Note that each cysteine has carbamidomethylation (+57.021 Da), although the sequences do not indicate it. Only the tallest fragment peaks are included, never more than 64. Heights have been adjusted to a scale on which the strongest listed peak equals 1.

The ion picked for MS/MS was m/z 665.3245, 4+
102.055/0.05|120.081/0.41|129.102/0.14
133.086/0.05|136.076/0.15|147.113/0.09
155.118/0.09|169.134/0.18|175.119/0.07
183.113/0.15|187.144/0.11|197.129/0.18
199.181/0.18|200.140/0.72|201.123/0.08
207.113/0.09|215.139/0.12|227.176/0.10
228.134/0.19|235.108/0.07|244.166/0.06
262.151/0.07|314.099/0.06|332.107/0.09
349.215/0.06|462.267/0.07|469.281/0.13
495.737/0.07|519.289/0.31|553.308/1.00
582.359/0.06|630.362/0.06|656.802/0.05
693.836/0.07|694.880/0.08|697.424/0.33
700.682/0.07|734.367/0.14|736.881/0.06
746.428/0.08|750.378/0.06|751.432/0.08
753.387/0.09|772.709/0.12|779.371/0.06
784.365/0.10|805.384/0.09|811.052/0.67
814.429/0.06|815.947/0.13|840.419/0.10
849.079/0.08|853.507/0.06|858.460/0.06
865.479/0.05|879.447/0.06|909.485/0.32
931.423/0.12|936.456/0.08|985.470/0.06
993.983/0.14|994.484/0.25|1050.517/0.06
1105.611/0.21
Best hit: NLDDTIDDEKLRNEFSSFGSISR 99%
Mods: none
Chemical formula: C112H176N32O43
Monoisotopic mass: 2657.2569 Da
Explained intensity: 43%
Cleavages seen: 15 of 22
Source protein: Polyadenylate-binding protein 4-like (PABPC4L, P0CB38)
Position in protein: 299-321
Protein's organism: Homo sapiens
Order taken from the database: N1-L2, D8-E9, R12-F15, S17-F18, S20-I21
Ion assignments: y1 at 175.119, y2 at 262.151, y4 at 462.267, y5 at 519.289, y7 at 753.387, y8 at 840.419, y12++ at 693.836, y13++ at 750.378, y14++ at 814.429, y16++ at 936.456, y17++ at 993.983, y18++ at 1050.517, y18+++ at 700.682, y19+++ at 734.367, y20+++ at 772.709, y21+++ at 811.052, b2 at 228.134, y17-NH3++ at 985.470, a2 at 200.140, internal DDT-H2O at 314.099, internal DDT at 332.107, immonium E at 102.055, immonium F at 120.081, y17++ isotope at 994.484

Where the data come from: organism=Homo sapiens. Recorded for this sample: strain: HEK293T; medium: DMEM with 10% fetal calf serum and 2 mM glutamine; method: Q Exactive, HCD, label-free. The proteins underwent trypsin digestion. The experiment used HCD for fragmentation.